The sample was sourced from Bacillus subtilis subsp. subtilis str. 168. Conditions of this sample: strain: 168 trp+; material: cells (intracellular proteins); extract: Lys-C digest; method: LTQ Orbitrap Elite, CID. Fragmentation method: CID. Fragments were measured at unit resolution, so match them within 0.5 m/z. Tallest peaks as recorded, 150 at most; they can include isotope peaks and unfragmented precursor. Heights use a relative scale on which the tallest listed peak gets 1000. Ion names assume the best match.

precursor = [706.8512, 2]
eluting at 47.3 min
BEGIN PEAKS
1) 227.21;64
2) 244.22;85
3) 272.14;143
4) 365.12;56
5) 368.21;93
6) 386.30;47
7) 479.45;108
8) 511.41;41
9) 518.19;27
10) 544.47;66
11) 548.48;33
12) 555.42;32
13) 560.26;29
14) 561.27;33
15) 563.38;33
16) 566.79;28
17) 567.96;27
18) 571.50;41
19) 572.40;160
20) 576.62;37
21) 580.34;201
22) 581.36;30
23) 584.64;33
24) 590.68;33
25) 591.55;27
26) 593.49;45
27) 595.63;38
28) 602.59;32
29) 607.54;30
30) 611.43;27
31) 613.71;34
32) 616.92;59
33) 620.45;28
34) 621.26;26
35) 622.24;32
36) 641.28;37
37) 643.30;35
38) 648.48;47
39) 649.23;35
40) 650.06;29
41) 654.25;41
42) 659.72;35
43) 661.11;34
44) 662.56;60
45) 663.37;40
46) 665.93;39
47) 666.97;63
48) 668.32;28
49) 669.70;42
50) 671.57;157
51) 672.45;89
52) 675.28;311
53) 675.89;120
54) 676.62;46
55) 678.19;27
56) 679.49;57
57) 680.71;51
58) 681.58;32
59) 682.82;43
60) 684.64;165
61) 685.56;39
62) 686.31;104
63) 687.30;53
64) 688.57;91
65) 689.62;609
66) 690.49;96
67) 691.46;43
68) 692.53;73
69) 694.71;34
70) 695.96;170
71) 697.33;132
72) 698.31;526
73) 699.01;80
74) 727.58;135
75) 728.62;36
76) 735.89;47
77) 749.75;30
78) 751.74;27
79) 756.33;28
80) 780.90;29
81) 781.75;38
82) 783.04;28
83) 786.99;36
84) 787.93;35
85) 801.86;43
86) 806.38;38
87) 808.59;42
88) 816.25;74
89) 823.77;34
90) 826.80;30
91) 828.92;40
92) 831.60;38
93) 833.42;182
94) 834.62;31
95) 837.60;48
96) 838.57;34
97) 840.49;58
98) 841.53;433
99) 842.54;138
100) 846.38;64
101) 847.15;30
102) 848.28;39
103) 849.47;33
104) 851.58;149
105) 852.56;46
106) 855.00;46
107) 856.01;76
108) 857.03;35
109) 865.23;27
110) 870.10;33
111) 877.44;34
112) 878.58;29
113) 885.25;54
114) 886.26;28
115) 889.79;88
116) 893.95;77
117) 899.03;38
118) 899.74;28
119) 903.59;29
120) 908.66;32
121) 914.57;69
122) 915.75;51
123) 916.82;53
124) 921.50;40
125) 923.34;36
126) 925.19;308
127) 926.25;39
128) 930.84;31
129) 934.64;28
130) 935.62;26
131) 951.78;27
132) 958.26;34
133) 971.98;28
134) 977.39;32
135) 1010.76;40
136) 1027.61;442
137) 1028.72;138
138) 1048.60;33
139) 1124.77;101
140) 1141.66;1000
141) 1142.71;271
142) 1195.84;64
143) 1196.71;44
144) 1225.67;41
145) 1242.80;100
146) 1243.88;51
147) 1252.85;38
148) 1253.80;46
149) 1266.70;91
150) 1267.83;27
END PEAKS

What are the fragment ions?
479.45	y4
580.34	y5 +T
727.58	y6 +F
841.53	y7 +N
1027.61	y8 +W
1141.66	y9 +N
1242.80	y10 +T
272.14	b2 +[Carbamidomethyl]-IT
386.30	b3 +N
572.40	b4 +W
686.31	b5 +N
833.42	b6 +F
934.64	b7 +T
1048.60	b8 +N
1266.70	b10 +FA
368.21	b3-H2O
555.42	b4-NH3
244.22	a2
698.31	parent-H2O(2+)
581.36	y5 isotope
687.30	b5 isotope
728.62	y6 isotope
834.62	b6 isotope
842.54	y7 isotope
1028.72	y8 isotope
1142.71	y9 isotope
1243.88	y10 isotope
1267.83	b10 isotope

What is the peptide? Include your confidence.
[Carbamidomethyl]-ITNWNFTNFAK - 85%

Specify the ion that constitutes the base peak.
What appears at m/z 1141.66 is y9, namely the last 9 residues (NWNFTNFAK), charge 1+.

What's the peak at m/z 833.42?
The m/z 833.42 peak is b6, meaning the first 6 residues (ITNWNF), charge 1+.